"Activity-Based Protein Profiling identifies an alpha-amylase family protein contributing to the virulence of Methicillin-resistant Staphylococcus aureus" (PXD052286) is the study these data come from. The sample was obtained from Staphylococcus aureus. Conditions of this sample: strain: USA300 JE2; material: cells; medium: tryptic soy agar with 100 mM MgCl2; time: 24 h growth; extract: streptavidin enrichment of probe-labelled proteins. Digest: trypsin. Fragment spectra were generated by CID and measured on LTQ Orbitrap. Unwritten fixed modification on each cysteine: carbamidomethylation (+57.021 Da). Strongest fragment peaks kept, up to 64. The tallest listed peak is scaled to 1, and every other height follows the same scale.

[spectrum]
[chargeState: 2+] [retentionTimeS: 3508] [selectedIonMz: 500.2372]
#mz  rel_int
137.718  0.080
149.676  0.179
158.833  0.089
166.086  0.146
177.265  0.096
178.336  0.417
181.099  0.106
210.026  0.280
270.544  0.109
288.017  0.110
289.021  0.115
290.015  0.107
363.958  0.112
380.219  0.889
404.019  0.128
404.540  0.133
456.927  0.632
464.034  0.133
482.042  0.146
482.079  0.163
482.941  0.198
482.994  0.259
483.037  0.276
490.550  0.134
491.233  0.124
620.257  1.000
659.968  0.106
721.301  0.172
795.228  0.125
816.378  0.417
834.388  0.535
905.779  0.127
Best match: no peptide assigned